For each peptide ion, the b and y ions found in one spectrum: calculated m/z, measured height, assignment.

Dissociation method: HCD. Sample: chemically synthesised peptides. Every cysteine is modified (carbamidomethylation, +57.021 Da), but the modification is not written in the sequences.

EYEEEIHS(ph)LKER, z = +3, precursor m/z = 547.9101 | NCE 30
175.119	69	y_1
293.113	33	b_2
304.162	29	y_2
425.203	100	y_6^2+
432.257	31	y_3
481.745	78	y_7^2+
545.341	24	y_4
546.266	31	y_8^2+
610.787	88	y_9^2+
675.308	88	y_10^2+
712.339	45	y_5

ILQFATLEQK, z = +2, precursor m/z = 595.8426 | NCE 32
147.113	16	y_1
227.175	45	b_2
275.171	22	y_2
309.676	1	y_5^2+
345.195	3	y_6^2+
355.234	32	b_3
404.214	22	y_3
482.759	4	y_8^2+
517.298	22	y_4
573.340	3	b_5
618.346	37	y_5
689.383	54	y_6
836.451	100	y_7
964.510	58	y_8
1077.594	16	y_9

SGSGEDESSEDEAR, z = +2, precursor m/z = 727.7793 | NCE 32
145.061	19	b_2
175.119	7	y_1
232.093	9	b_3
246.156	9	y_2
289.114	5	b_4
375.199	18	y_3
418.157	7	b_5
490.226	22	y_4
619.268	15	y_5
706.300	60	y_6
793.332	100	y_7
922.375	57	y_8
1037.402	97	y_9
1166.444	19	y_10
1223.466	29	y_11

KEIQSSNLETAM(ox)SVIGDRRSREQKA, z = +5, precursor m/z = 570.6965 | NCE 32
240.133	9	y_6^3+
250.147	5	b_4^2+
258.145	4	b_2
293.663	2	b_5^2+
344.200	6	y_8^3+
371.229	14	b_3
394.201	1	b_7^2+
450.743	6	b_8^2+
472.267	2	y_12^3+
499.287	12	b_4
501.278	6	y_13^3+
515.797	32	y_8^2+
550.290	17	y_14^3+
573.969	25	y_15^3+
586.320	62	b_5
601.821	2	y_10^2+
607.651	100	y_16^3+
650.666	70	y_17^3+
658.363	2	y_11^2+
659.330	2	b_18^3+
673.352	7	b_6
688.360	27	y_18^3+
726.375	17	y_19^3+
751.413	4	y_13^2+
755.385	3	y_20^3+
787.394	23	b_7
824.931	2	y_14^2+
860.450	1	y_15^2+
900.479	5	b_8
910.973	1	y_16^2+

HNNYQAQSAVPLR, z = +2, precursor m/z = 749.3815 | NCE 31
175.119	20	y_1
252.109	100	b_2
366.152	24	b_3
385.256	86	y_3
484.324	17	y_4
529.215	21	b_4
555.361	9	y_5
642.393	29	y_6
657.274	24	b_5
728.311	11	b_6
770.452	30	y_7
841.489	53	y_8
856.370	11	b_7
969.548	52	y_9
1014.439	12	b_9
1113.507	33	b_10
1132.611	45	y_10
1246.654	88	y_11
1360.697	63	y_12

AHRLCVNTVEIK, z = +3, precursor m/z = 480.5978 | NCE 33
147.113	93	y_1
183.106	10	b_3^2+
209.103	37	b_2
239.648	5	b_4^2+
260.197	100	y_2
319.663	82	b_5^2+
365.204	21	b_3
369.197	22	b_6^2+
389.239	23	y_3
426.219	54	b_7^2+
476.743	100	b_8^2+
478.288	14	b_4
481.752	9	y_8^2+
488.308	27	y_4
526.277	25	b_9^2+
589.356	34	y_5
590.798	17	b_10^2+
616.345	38	y_10^2+
638.319	47	b_5
684.874	22	y_11^2+
703.398	42	y_6
737.388	25	b_6
802.467	10	y_7
851.430	19	b_7
952.478	16	b_8
962.498	5	y_8
1051.547	8	b_9
1075.582	2	y_9
1180.589	17	b_10

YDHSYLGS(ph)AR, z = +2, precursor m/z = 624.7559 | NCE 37
175.119	93	y_1
246.156	65	y_2
279.098	22	b_2
416.156	100	b_3
503.188	45	b_4
666.252	13	b_5
779.336	14	b_6

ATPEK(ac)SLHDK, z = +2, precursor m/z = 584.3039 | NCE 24
173.092	6	b_2
262.140	1	y_2
399.199	1	y_3
498.261	100	y_8^2+
548.785	3	y_9^2+
599.315	2	y_5
769.420	2	y_6
898.463	1	y_7
995.516	13	y_8

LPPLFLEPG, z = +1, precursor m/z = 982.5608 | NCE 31
173.092	10	y_2
211.144	47	b_2
308.197	77	b_3
421.281	25	b_4
568.349	100	b_5
681.433	56	b_6
772.424	4	y_7
810.476	92	b_7
869.477	44	y_8

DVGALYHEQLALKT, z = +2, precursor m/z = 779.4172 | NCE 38
120.066	3	y_1
215.103	47	b_2
248.160	60	y_2
272.124	100	b_3
343.161	52	b_4
361.245	7	y_3
432.282	5	y_4
456.245	17	b_5
470.267	1	y_8^2+
507.238	3	b_9^2+
545.366	3	y_5
619.309	7	b_6
673.424	3	y_6
756.367	21	b_7
802.467	4	y_7
885.410	23	b_8
939.526	7	y_8
1013.469	32	b_9
1102.589	4	y_9
1126.553	20	b_10
1197.590	17	b_11
1215.673	1	y_10

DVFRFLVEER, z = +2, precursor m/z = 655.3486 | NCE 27
175.119	30	y_1
215.103	6	b_2
304.162	88	y_2
433.204	5	y_3
474.767	2	y_7^2+
518.272	6	b_4
532.273	6	y_4
548.301	5	y_8^2+
597.835	100	y_9^2+
645.357	6	y_5
665.341	2	b_5
778.425	5	b_6
792.425	14	y_6
877.493	10	b_7
1006.536	56	b_8
1135.578	18	b_9

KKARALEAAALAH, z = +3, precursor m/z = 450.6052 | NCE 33
129.102	21	b_2^2+
156.077	100	y_1
227.114	25	y_2
334.732	1	b_6^2+
340.198	4	y_3
399.253	3	b_7^2+
411.235	4	y_4
434.772	3	b_8^2+
470.290	8	b_9^2+
482.272	3	y_5
505.809	14	b_10^2+
547.309	8	y_11^2+
553.309	2	y_6
562.351	4	b_11^2+
597.870	2	b_12^2+
611.357	11	y_12^2+
939.573	2	b_9
1010.611	2	b_10